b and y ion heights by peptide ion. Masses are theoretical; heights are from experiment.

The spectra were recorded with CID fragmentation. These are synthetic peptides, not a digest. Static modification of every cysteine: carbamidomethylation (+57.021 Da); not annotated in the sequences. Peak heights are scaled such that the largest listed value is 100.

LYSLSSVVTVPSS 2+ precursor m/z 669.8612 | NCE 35
(193.082, 1) "y2"
(277.155, 1) "b2"
(290.135, 75) "y3"
(364.187, 1) "b3"
(389.203, 14) "y4"
(477.271, 2) "b4"
(490.251, 19) "y5"
(564.303, 10) "b5"
(589.319, 48) "y6"
(651.335, 58) "b6"
(688.388, 3) "y7"
(750.403, 26) "b7"
(775.420, 3) "y8"
(849.472, 31) "b8"
(862.452, 3) "y9"
(950.519, 18) "b9"
(975.536, 1) "y10"
(1049.588, 100) "b10"
(1062.568, 2) "y11"
(1146.641, 4) "b11"
(1225.631, 1) "y12"
(1233.672, 1) "b12"

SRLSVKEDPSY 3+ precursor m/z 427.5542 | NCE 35
(179.116, 1) "b3^2"
(182.081, 29) "y1"
(244.140, 1) "b2"
(269.113, 1) "y2"
(272.166, 1) "b5^2"
(336.214, 1) "b6^2"
(357.224, 1) "b3"
(366.166, 1) "y3"
(369.669, 1) "y6^2"
(400.735, 3) "b7^2"
(419.203, 4) "y7^2"
(444.257, 1) "b4"
(458.248, 8) "b8^2"
(462.719, 1) "y8^2"
(481.193, 1) "y4"
(506.775, 4) "b9^2"
(519.261, 1) "y9^2"
(543.325, 3) "b5"
(550.291, 100) "b10^2"
(597.312, 1) "y10^2"
(610.235, 1) "y5"
(671.420, 1) "b6"
(738.330, 1) "y6"
(800.462, 1) "b7"
(915.489, 1) "b8"
(1037.515, 1) "y9"

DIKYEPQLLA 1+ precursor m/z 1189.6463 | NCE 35
(357.213, 1) "b3"
(444.282, 1) "y4"
(520.277, 3) "b4"
(541.334, 41) "y5"
(649.319, 25) "b5"
(670.377, 3) "y6"
(746.372, 2) "b6"
(833.440, 4) "y7"
(874.430, 9) "b7"
(961.535, 19) "y8"
(987.515, 43) "b8"
(1074.619, 42) "y9"
(1100.599, 100) "b9"